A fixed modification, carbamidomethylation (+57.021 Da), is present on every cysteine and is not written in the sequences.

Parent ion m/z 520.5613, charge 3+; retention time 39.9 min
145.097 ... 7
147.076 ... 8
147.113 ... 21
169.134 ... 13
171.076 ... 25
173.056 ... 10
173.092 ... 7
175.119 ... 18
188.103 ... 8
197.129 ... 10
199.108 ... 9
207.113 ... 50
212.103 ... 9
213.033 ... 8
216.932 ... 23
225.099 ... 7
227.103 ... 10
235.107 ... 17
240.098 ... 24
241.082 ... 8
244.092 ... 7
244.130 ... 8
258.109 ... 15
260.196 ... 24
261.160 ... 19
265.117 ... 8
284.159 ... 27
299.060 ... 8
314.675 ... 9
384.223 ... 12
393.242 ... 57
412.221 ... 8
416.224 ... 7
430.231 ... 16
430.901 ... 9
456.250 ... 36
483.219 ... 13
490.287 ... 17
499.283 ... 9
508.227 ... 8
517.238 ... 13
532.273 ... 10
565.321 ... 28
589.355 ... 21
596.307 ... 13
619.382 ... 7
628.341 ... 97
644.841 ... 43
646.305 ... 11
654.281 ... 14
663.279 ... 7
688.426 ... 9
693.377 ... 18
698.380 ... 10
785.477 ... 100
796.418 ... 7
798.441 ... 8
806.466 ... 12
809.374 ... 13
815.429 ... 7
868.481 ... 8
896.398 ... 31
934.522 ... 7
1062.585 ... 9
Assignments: 175.119 is y1 | 532.273 is y4 | 646.305 is y5 | 809.374 is y6 | 896.398 is y7 | 517.238 is y8++ | 663.279 is y10++ | 235.107 is b2 | 508.227 is y8-H2O++ | 654.281 is y10-H2O++ | 207.113 is a2
Plausible peptides:
  AYEYHSYNGWNR | 99%
PTMs: none
Molecular formula: C71H90N20O21
Theoretical neutral mass: 1558.6589 Da
Error: +2.0 ppm
Bonds covered: 7 of 11
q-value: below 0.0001
Precursor neutral mass: 1558.662 Da
Probably co-isolated: DGVPEGAQLQGPVHR (3+), giving 173.056 is b2 | 565.321 is y5 | 693.377 is y6 | 806.466 is y7 | 934.522 is y8 | 1062.585 is y10

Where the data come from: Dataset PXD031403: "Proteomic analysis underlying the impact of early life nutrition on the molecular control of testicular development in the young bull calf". The sample originates from Bos taurus. Recorded for this sample: material: testes parenchyma. Proteins were digested with trypsin. The fragmentation method was HCD, and the measurements were made on Q Exactive.